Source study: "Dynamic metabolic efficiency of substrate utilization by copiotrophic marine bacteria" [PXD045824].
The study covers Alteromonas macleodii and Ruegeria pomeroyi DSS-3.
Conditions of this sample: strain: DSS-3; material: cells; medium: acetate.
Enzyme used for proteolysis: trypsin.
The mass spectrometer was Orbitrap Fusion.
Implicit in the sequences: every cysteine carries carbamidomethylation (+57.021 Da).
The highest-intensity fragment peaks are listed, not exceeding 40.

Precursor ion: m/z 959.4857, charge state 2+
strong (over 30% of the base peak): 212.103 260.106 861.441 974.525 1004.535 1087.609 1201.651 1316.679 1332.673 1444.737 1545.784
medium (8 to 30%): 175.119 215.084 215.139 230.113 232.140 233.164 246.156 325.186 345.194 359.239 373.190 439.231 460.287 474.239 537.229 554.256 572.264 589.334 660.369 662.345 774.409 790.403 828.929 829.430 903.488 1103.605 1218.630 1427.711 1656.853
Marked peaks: y1 +R at 175.119 | y2 +A at 246.156 | y3 +L at 359.239 | y4 +T at 460.287 | y5 +E at 589.334 | y6 +A at 660.369 | y7 +N at 774.409 | y8 +S at 861.441 | y9 +L at 974.525 | y10 +L at 1087.609 | y11 +N at 1201.651 | y12 +D at 1316.679 | y13 +Q at 1444.737 | y14 +T at 1545.784 | b3 +GAM at 260.106 | b4 +L at 373.190 | b5 +T at 474.239 | y13-NH3 at 1427.711 | a4 at 345.194 | TQ-H2O internal at 212.103 | LT internal at 215.139 | TQ internal at 230.113
Proposed peptide: GAMLTQDNLLSNAETLAR (confidence 99%)
Elemental formula: C79H136N24O29S
Precursor mass error: -3.0 ppm
Matched intensity: 67%
Backbone bonds with an ion: 15 of 17
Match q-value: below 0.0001
Protein: Long-chain-fatty-acid--CoA ligase, putative (SPOA0282, Q5LKU7)
Observed mass: 1916.957 Da
Another precursor seems to contribute: FLPNLNDVTLQSETLGR/2 at m/z 959.01, with y2 at 232.140 | y6 at 662.345 | y7 at 790.403 | y8 at 903.488 | y9 at 1004.535 | y10 at 1103.605 | y11 at 1218.630 | y12 at 1332.673 | y15 at 1656.853